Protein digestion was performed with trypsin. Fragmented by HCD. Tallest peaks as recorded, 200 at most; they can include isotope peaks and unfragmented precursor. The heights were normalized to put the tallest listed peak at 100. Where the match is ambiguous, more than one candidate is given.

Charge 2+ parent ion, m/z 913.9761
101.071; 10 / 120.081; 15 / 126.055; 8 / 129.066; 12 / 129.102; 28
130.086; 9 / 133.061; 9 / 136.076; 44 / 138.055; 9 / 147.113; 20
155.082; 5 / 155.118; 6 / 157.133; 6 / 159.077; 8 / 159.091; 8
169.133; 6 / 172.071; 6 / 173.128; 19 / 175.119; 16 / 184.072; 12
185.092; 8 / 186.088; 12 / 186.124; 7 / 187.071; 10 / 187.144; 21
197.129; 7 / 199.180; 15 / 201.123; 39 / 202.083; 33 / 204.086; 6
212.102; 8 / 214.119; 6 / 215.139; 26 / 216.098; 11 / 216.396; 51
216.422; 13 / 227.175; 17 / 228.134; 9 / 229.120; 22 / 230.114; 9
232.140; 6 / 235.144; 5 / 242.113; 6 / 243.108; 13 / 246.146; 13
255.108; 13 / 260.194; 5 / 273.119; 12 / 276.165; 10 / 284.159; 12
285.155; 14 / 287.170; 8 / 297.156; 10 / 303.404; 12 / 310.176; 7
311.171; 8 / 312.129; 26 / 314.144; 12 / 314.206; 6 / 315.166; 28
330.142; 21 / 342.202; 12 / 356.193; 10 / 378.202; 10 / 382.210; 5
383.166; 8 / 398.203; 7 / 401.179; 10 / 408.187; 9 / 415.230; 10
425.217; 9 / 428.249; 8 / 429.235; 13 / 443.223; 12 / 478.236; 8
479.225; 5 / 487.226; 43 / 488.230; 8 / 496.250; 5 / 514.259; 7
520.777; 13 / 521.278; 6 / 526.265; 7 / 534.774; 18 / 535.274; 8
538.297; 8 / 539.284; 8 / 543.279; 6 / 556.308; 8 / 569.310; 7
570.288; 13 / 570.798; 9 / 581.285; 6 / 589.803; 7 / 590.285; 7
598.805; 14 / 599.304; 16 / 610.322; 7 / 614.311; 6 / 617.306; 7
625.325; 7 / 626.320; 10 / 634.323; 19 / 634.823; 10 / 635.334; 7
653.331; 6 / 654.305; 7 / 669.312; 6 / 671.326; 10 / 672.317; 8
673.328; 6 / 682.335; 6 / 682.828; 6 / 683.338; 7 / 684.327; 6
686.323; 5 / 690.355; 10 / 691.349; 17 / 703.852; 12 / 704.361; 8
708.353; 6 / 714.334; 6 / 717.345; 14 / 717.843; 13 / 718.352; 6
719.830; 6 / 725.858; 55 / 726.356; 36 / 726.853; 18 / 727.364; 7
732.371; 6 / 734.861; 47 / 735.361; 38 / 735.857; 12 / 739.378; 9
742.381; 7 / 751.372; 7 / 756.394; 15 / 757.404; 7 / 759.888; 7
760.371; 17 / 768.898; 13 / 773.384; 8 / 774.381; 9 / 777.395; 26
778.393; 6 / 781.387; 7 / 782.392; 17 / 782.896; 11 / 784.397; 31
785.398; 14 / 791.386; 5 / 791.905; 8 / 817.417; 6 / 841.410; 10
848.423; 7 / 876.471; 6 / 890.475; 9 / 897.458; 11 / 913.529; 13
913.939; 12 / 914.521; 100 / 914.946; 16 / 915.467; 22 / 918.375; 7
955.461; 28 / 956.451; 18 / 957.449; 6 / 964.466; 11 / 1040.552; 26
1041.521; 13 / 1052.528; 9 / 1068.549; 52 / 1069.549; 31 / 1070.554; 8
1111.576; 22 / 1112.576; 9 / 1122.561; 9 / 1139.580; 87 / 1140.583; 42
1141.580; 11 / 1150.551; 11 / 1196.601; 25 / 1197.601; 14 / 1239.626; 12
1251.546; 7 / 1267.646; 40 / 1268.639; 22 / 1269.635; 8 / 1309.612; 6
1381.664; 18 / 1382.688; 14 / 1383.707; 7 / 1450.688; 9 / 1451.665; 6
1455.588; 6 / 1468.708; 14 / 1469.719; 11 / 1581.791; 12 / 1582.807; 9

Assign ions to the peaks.
1139.580 b11 | 725.858 b15-H2O^2+ | 1068.549 b10 | 734.861 b15^2+ | 487.226 b4 | 1140.583 b11 isotope | 1267.646 b13 | 735.361 b15^2+ isotope | 726.356 b15-H2O^2+ isotope | 1069.549 b10 isotope | 784.397 b7 | 955.461 b9 | 315.166 int NSL | 1040.552 a10 | 1196.601 b12 | 229.120 y2-NH3 | 1268.639 b13 isotope | 330.142 int GANS | 634.323 b13^2+ | 1381.664 b14 | 534.774 b10^2+ | 726.853 b15-H2O^2+ 2nd isotope | 782.392 b16-H2O^2+ | 691.349 b14^2+ | 599.304 b12^2+ isotope | 598.805 b12^2+ | 1197.601 b12 isotope | 285.155 int IGN | 785.398 b7 isotope | 1468.708 b15 | 243.108 int GAN | 570.288 b11^2+ | 246.146 y2 | 429.235 y4-NH3 | 255.108 int ANS-H2O | 273.119 int ANS | 1581.791 b16 | 735.857 b15^2+ 2nd isotope | 314.144 int AGAN | 342.202 y3-NH3 | 1141.580 b11 2nd isotope | 782.896 b16-H2O^2+ isotope | 1469.719 b15 isotope | 216.098 b2 | 841.410 b8 | 671.326 y7-NH3 | 634.823 b13^2+ isotope | 297.156 int NSL-H2O | 356.193 int GNLA | 1122.561 b11-NH3 | 1582.807 b16 isotope | 1450.688 b15-H2O | 133.061 y1 | 228.134 y2-H2O | 488.230 b4 isotope | 1269.635 b13 2nd isotope | 1070.554 b10 2nd isotope | 478.236 b9^2+ | 428.249 y4-H2O | 535.274 b10^2+ isotope | 625.325 b13-H2O^2+ | 590.285 b12-NH3^2+ | 589.803 b12-H2O^2+ | 742.381 y8-NH3 | 526.265 b10-NH3^2+ | 543.279 y5-NH3 | 1451.665 b15-NH3 | 614.311 y6-NH3 | 682.335 b14-H2O^2+ | 682.828 b14-NH3^2+ | 314.206 int SLL

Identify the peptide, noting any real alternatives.
TNDRPSIGNLAGANSLLN
Confidence in the match: 99%
Other candidates: none found

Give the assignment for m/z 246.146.
Peak at m/z 246.146, assigned y2: the last 2 residues (LN), charge 1+.